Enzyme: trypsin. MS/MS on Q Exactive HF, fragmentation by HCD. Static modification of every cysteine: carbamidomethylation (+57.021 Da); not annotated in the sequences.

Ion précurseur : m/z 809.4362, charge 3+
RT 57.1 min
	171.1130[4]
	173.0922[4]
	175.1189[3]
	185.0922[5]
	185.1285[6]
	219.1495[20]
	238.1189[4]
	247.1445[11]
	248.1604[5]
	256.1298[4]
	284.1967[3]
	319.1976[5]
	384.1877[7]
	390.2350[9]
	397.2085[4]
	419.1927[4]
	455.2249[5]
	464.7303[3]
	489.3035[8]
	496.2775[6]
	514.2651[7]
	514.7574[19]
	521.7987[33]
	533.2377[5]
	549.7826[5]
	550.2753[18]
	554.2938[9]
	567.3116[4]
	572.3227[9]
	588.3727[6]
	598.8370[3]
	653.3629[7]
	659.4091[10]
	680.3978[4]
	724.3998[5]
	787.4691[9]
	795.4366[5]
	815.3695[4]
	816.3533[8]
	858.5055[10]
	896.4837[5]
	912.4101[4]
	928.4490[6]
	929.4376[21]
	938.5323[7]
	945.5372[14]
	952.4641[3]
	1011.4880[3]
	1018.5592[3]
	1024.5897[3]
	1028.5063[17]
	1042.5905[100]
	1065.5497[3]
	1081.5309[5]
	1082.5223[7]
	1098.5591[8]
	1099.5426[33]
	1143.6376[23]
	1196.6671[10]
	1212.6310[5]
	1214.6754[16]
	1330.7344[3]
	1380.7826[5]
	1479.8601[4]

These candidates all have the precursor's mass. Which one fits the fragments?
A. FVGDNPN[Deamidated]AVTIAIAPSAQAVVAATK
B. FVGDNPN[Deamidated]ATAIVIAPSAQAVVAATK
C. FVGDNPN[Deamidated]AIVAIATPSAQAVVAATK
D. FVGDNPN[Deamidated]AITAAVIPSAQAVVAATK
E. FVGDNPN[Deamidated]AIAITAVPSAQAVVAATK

Option: C; peptide: FVGDNPN[Deamidated]AIVAIATPSAQAVVAATK. How many b and y ions does each candidate match? 15 for A, 15 for B, 22 for C, 16 for D and 16 for E.

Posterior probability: 0.90
Also possible: FVGDN[Deamidated]PNAIVAIATPSAQAVVAATK (confidence 0.05)
Peak identities under the best match: y11+ 1042.5905, b11+ 1099.5426, y11++ 521.7987, y12+ 1143.6376, b9+ 929.4376, a2+ 219.1495, b10+ 1028.5063, y13+ 1214.6754, y10+ 945.5372, b2+ 247.1445, y9+ 858.5055, y13-H2O+ 1196.6671, y7+ 659.4091, y12++ 572.3227, y8+ 787.4691, y4+ 390.2350, internal PSAQAV 554.2938, y5+ 489.3035, b8+ 816.3533, b11-NH3+ 1082.5223, internal PSAQ 384.1877, y20-H2O++ 938.5323, y6+ 588.3727, internal AI 185.1285, internal PN[Deamidated]AIV 496.2775, b5+ 533.2377, internal PS 185.0922, internal PSAQA 455.2249, y2+ 248.1604, y3+ 319.1976, b12+ 1212.6310, y15-H2O+ 1380.7826, b11-H2O+ 1081.5309, internal PN[Deamidated]AI 397.2085, internal PN[Deamidated]AIVA 567.3116, y16-H2O+ 1479.8601, b9-NH3+ 912.4101, internal AT 173.0922, b4+ 419.1927, internal VA 171.1130, internal PSA-H2O 238.1189, internal PSA 256.1298, b10-NH3+ 1011.4880, internal AIV 284.1967, y13-H2O++ 598.8370